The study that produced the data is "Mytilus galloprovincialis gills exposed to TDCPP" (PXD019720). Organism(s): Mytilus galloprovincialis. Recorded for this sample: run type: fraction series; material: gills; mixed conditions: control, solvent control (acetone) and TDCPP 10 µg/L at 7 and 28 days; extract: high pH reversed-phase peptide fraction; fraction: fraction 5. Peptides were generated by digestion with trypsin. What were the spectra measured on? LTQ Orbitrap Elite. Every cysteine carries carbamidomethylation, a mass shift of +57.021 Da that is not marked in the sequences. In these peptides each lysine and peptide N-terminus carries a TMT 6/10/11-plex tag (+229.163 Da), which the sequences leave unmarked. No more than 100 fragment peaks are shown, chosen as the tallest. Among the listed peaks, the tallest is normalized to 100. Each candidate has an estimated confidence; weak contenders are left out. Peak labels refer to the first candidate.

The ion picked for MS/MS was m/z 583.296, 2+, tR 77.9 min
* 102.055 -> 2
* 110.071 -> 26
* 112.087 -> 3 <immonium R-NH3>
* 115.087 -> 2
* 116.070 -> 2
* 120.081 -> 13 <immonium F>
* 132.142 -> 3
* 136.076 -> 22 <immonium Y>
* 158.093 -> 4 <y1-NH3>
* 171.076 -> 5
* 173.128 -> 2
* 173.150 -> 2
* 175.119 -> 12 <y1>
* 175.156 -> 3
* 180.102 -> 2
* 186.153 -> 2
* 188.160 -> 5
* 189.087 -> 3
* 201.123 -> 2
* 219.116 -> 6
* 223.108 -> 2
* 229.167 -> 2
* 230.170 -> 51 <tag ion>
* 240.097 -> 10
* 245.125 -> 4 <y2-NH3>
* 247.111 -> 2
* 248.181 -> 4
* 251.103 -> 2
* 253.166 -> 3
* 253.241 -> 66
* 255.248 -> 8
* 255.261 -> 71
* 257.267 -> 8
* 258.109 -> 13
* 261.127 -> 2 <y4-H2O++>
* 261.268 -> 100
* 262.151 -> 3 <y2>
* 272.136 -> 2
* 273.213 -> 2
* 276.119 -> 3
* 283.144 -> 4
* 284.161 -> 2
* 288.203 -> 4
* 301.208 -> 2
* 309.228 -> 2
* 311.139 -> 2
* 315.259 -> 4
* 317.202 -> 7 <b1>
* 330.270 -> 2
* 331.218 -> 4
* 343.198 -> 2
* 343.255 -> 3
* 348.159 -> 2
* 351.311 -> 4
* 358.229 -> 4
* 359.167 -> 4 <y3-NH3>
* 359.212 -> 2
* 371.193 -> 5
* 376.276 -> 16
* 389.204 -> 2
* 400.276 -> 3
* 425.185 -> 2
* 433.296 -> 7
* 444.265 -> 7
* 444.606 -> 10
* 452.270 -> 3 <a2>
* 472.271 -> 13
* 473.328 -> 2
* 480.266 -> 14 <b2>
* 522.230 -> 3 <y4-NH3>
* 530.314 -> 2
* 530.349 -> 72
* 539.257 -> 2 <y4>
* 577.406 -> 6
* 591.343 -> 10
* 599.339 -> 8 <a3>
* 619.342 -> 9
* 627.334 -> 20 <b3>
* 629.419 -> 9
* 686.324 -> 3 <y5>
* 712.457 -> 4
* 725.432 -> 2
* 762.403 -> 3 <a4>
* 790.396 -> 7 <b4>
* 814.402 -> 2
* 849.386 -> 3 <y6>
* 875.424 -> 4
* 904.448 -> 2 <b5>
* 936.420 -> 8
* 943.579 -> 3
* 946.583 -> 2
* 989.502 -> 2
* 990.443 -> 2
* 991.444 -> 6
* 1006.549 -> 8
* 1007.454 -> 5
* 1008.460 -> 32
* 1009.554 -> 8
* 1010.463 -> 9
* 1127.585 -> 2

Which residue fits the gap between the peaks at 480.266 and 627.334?
The gap equals 147.068 and corresponds to phenylalanine (F), which has a residue mass of 147.068.

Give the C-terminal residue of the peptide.
Arginine [R].

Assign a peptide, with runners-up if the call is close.
SYFYNSR, 0.99

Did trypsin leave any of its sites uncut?
Count: 0.

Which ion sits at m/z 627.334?
The peak at m/z 627.334 belongs to b3, i.e. the first 3 residues (SYF), charge 1+.

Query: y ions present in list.
y1, y2, y4, y5 and y6.